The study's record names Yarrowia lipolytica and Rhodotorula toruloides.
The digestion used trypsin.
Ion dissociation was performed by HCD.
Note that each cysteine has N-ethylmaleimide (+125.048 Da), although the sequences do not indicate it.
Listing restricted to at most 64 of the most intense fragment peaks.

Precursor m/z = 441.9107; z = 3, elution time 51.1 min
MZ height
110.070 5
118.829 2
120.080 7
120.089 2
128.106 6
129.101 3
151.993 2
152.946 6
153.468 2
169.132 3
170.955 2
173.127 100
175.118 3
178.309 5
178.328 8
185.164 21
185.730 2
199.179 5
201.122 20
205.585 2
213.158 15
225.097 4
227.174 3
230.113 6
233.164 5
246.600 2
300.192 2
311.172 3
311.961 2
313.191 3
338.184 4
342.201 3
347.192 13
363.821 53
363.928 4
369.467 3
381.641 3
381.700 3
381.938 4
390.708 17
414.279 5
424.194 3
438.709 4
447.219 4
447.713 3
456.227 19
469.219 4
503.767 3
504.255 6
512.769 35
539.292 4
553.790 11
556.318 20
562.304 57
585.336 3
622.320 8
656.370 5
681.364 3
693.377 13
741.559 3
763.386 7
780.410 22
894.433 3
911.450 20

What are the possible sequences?
SIVLMSHLGRPN
Confidence in the match: 99%

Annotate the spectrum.
173.127 a(2) | 562.304 y(10)++ | 512.769 y(9)++ | 780.410 y(7) | 185.164 internal IV-CO | 556.318 y(5) | 201.122 b(2) | 911.450 y(8) | 456.227 y(8)++ | 390.708 y(7)++ | 213.158 internal IV | 347.192 y(6)++ | 693.377 y(6) | 553.790 y(10)-NH3++ | 763.386 y(7)-NH3 | 504.255 y(9)-NH3++ | 230.113 y(2) | 110.070 immonium H | 539.292 y(5)-NH3 | 447.219 y(8)-H2O++ | 469.219 internal LMSH | 225.097 internal SH | 381.700 y(7)-H2O++ | 447.713 y(8)-NH3++ | 503.767 y(9)-H2O++ | 300.192 b(3)